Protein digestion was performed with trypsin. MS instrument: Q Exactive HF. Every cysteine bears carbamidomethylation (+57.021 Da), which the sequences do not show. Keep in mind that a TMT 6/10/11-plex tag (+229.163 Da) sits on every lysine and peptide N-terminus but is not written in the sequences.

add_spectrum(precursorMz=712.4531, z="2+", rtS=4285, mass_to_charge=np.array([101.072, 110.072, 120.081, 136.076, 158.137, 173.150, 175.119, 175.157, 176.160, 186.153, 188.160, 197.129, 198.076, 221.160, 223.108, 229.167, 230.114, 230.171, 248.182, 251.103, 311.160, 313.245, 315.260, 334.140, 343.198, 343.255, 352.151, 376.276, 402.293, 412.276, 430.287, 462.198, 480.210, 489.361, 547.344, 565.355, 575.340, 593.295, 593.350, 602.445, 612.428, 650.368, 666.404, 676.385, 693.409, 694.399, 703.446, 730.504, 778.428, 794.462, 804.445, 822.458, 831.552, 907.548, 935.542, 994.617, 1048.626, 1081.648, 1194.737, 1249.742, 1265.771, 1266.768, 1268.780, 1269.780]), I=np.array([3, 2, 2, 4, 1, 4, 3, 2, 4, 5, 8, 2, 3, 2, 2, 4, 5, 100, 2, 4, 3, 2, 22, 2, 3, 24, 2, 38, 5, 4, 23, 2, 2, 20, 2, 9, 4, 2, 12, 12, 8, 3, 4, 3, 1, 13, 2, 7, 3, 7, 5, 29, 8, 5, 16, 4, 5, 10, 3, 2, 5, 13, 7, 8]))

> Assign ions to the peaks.
376.276 y1 +K | 489.361 y2 +L | 602.445 y3 +L | 730.504 y4 +Q | 831.552 y5 +T | 994.617 y6 +Y | 1081.648 y7 +S | 343.255 b1 +L | 430.287 b2 +S | 593.350 b3 +Y | 694.399 b4 +T | 822.458 b5 +Q | 935.542 b6 +L | 1048.626 b7 +L | 412.276 b2-H2O | 575.340 b3-H2O | 676.385 b4-H2O | 804.445 b5-H2O | 315.260 a1 | 402.293 a2 | 565.355 a3 | 666.404 a4 | 794.462 a5 | 907.548 a6 | 703.446 precursor-H2O++ | 223.108 internal SY-CO | 230.114 internal TQ | 251.103 internal SY | 334.140 internal SYT-H2O | 343.198 internal TQL | 352.151 internal SYT | 480.210 internal SYTQ | 101.072 imm Q | 136.076 imm Y | 230.171 whole tag

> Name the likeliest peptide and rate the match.
LSYTQLLK (firm, 99%)

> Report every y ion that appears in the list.
y1, y2, y3, y4, y5, y6 and y7.

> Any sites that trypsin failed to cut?
No, none.

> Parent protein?
Plectin (Plec, Q9QXS1), residues 3999 to 4006.